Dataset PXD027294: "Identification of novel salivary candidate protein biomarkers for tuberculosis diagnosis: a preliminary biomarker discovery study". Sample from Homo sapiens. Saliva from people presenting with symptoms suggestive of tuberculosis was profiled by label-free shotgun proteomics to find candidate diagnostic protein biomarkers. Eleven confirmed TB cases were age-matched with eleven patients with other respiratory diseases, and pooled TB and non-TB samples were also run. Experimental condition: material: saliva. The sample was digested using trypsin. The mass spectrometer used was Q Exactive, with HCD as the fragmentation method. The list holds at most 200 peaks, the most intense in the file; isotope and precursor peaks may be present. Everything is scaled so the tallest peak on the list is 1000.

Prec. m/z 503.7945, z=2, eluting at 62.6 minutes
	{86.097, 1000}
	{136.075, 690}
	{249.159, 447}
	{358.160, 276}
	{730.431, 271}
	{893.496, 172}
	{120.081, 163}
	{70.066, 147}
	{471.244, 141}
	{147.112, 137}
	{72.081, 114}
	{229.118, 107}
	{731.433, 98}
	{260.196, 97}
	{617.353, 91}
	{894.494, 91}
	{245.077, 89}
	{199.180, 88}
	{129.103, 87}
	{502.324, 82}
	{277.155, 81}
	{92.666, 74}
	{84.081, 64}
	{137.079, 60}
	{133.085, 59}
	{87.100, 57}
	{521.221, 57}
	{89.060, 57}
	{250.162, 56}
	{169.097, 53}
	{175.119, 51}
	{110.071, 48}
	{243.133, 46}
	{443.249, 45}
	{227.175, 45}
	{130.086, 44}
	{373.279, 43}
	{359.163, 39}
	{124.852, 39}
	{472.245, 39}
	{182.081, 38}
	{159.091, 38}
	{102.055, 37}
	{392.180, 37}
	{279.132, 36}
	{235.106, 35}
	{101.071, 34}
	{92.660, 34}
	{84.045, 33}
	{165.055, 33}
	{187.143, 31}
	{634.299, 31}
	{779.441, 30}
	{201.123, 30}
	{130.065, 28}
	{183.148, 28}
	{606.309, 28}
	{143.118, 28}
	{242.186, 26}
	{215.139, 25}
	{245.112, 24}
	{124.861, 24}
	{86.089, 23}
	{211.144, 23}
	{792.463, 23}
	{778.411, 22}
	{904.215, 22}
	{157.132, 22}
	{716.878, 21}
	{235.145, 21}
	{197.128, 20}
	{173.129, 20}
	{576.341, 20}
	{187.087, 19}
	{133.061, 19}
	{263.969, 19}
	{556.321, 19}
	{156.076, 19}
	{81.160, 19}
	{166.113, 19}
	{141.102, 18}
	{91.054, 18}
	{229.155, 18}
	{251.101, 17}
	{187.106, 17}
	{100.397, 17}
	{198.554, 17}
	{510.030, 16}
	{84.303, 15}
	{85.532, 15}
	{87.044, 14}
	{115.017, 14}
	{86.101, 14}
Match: IYLDELIK
Confidence: near certain, 99%
Elemental formula: C48H79N9O14; Calculated monoisotopic mass: 1005.5746 Da; Error: -0.2 ppm; Matched intensity: 70%; Backbone bonds with an ion: 6 of 7; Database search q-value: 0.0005; From protein: Alpha-2-macroglobulin-like protein 1 (A2ML1, A8K2U0); Organism: Homo sapiens; Neutral mass: 1005.574 Da; Specificity: one end was not made by the enzyme
Matched peaks: imm. E-H2O 84.045 | imm. K-NH3 84.081 | imm. L/I 86.097 | imm. L/I iso1 87.100 | imm. E 102.055 | y1-H2O 129.103 | y1-NH3 130.086 | imm. Y 136.075 | imm. Y iso1 137.079 | y1 147.112 | internal-LI-CO 199.180 | internal-LD-CO 201.123 | internal-EL-CO 215.139 | internal-LI 227.175 | internal-LD 229.118 | y2-H2O 242.186 | internal-EL 243.133 | internal-DE 245.077 | a2 249.159 | a2 iso1 250.162 | y2 260.196 | b2 277.155 | internal-LDE 358.160 | internal-LDE iso1 359.163 | y3 373.279 | internal-YLD 392.180 | internal-LDEL 471.244 | internal-LDEL iso1 472.245 | internal-YLDE 521.221 | y5 617.353 | y6 730.431 | y6 iso1 731.433 | y7 893.496 | y7 iso1 894.494